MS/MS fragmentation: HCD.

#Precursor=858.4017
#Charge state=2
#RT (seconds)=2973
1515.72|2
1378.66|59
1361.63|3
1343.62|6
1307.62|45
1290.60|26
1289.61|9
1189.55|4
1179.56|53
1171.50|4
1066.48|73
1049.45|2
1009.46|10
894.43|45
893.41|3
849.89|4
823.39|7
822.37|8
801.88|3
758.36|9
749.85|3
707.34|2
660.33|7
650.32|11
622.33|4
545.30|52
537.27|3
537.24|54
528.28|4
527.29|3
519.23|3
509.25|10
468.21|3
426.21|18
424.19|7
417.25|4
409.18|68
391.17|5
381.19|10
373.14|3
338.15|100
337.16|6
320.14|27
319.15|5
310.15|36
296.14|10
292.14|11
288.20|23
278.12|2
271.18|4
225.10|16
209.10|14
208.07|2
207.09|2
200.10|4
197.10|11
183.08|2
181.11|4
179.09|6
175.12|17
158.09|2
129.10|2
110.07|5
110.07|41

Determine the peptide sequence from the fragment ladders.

The precursor at m/z 858.4017, charge 2+, has a neutral mass of 1714.789 Da.

The y series is read from the C-terminus and starts from water plus a proton (19.018):
y1 175.12: +156.10 = R
y2 288.20: +113.08 = L/I
y3 417.25: +129.05 = E
y4 545.30: +128.05 = Q
y5 660.33: +115.03 = D
y6 823.39: +163.06 = Y
y7 894.43: +71.04 = A
y8 1009.46: +115.03 = D
y9 1066.48: +57.02 = G
y10 1179.56: +113.08 = L/I
y11 1307.62: +128.06 = Q
y12 1378.66: +71.04 = A
y13 1515.72: +137.06 = H
How far from the last y ion to MH+? 200.08 = a gap that fits A + E (order open)

The b ions, taken from the N-terminus, build up from a proton (1.007):
b? 338.15: +337.14 = a gap, left open
b? 409.18: +71.03 = A
b? 537.24: +128.06 = Q
b? 650.32: +113.08 = L/I
b? 707.34: +57.02 = G
b? 822.37: +115.03 = D
b? 893.41: +71.04 = A
b? 1171.50: +278.09 = a gap that fits D + Y, or F + M, or M + M(+15.99) (order open)

Sequence with mass gaps: (200.08 Da)HAQLGDAYDQELR. L is written for L/I.

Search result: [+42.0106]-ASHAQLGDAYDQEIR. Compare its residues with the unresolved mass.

- [+42.0106]-AS: calculated 200.080, observed 200.08
The whole peptide comes to 1714.791 Da, against 1714.789 measured.

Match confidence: 99%
Peak labels: y1 +R 175.12 | y2 +I 288.20 | y3 +E 417.25 | y4 +Q 545.30 | y5 +D 660.33 | y6 +Y 823.39 | y7 +A 894.43 | y8 +D 1009.46 | y9 +G 1066.48 | y10 +L 1179.56 | y11 +Q 1307.62 | y12 +A 1378.66 | y13 +H 1515.72 | y13++ 758.36 | y14++ +S 801.88 | b3 +[+42.0106]-ASH 338.15 | b4 +A 409.18 | b5 +Q 537.24 | b6 +L 650.32 | b7 +G 707.34 | b8 +D 822.37 | b9 +A 893.41 | b11 +YD 1171.50 | y1-NH3 158.09 | y2-NH3 271.18 | y4-H2O 527.29 | y4-NH3 528.28 | y9-NH3 1049.45 | y11-H2O 1289.61 | y11-NH3 1290.60 | y12-NH3 1361.63 | y13-NH3++ 749.85 | b2-H2O 183.08 | b3-H2O 320.14 | b4-H2O 391.17 | b5-H2O 519.23 | a3 310.15 | a4 381.19 | a5 509.25 | a6 622.33 | p-NH3++ 849.89 | int HA-CO 181.11 | int SH-CO 197.10 | int AQ 200.10 | int SH-H2O 207.09 | int HA 209.10 | int SH 225.10 | int SHA-H2O 278.12 | int SHA 296.14 | int HAQ 337.16 | int DQE 373.14 | int SHAQ 424.19 | immonium H 110.07